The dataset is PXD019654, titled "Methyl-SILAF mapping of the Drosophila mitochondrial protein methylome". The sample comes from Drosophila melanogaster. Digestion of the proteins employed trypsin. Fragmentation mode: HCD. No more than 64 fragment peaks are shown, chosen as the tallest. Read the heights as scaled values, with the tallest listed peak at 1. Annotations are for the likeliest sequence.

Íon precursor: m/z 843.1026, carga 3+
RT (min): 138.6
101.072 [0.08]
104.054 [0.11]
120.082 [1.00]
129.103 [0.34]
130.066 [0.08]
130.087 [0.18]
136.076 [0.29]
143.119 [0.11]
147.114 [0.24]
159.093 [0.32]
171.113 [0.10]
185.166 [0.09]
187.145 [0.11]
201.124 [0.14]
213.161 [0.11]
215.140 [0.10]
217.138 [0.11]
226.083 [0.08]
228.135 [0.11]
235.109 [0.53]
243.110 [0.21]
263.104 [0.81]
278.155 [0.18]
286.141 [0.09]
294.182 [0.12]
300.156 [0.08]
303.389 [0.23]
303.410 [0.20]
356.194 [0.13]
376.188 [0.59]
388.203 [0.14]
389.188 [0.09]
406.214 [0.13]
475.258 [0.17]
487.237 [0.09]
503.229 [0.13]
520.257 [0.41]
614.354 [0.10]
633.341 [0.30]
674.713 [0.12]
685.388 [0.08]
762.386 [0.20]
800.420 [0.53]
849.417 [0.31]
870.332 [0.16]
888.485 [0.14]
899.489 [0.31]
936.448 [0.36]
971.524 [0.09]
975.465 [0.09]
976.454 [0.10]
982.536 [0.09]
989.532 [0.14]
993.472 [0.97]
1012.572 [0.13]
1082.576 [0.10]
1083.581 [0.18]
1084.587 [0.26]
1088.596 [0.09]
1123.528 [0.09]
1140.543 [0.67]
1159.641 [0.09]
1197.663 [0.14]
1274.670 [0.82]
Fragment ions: 147.11 (y1); 278.16 (y2); 406.21 (y3); 520.26 (y4); 633.34 (y5); 762.39 (y6); 849.42 (y7); 936.45 (y8); 993.47 (y9); 1140.54 (y10); 263.10 (b2); 376.19 (b3); 475.26 (b4); 388.20 (b7²⁺); 888.49 (b8); 989.53 (b9); 1088.60 (b10); 1159.64 (b11); 1274.67 (b12); 129.10 (y1-H2O); 130.09 (y1-NH3); 389.19 (y3-NH3); 503.23 (y4-NH3); 975.47 (y9-H2O); 976.45 (y9-NH3); 971.52 (b9-H2O); 235.11 (a2); 143.12 (int VA-CO); 171.11 (int VA); 185.17 (int LV-CO); 187.15 (int LT-CO); 201.12 (int TV); 213.16 (int LV); 215.14 (int LT); 228.14 (int IN); 243.11 (int NQ); 286.14 (int VAD); 300.16 (int ADI); 356.19 (int INQ); 487.24 (int INQM); 101.07 (imm Q); 104.05 (imm M); 120.08 (imm F)
Match: DFLVGDKLTVADIFGSSEINQMK
Assignment confidence: 99%
PTMs: none; Molecular formula: C112H179N27O37S; Monoisotopic mass: 2526.2676 Da; Intensity explained: 75%; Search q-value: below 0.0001; Order not fixed by the main ion series: D1-F2, G5-K7